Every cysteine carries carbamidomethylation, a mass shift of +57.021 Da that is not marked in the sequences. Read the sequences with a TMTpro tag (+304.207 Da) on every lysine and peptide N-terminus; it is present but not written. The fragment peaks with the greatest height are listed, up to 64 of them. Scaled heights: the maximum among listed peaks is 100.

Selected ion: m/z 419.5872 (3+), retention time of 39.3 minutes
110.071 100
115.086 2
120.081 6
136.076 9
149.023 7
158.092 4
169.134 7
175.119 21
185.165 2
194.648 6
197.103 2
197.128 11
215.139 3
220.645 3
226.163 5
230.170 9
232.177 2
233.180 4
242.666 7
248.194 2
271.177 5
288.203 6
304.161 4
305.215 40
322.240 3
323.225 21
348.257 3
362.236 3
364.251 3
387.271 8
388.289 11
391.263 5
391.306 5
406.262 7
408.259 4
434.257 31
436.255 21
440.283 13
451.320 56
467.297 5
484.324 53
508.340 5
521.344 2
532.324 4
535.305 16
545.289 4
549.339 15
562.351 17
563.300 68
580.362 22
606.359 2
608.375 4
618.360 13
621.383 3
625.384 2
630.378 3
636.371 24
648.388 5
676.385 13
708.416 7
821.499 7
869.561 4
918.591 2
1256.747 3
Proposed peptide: MLSHPVIR (prob. 99%)
Modifications: only the fixed ones
Elemental formula: C50[13C]7H98N14[15N]2O13S
Calculated mass: 1255.7396 Da
Precursor mass error: +0.2 ppm
Explained intensity: 48%
Backbone bonds with an ion: 7 of 7
Explained peaks:
ion	m/z
imm(H)	110.071
y1-17	158.092
int. PV-28	169.134
y1	175.119
int. PV	197.128
y4(2+)	242.666
y2-17	271.177
y2	288.203
whole tag	305.215
y3	387.271
a1	408.259
b1	436.255
y4-17	467.297
y4	484.324
a2	521.344
b2	549.339
a3	608.375
b3-18	618.360
y5	621.383
b3	636.371
y6	708.416
y7	821.499
parent	1256.747

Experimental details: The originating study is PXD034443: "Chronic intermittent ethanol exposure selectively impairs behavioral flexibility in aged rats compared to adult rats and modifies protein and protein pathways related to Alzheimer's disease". Material from Rattus norvegicus was analysed. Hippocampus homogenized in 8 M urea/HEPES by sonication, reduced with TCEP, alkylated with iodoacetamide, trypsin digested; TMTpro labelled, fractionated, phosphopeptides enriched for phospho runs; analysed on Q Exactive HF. Sample details: material: hippocampus; time: young adult (8 weeks old at start); tmt mix: ethanol gavage and water gavage rats; fraction: 14. Protein digestion was performed with trypsin. Instrument used: Q Exactive HF.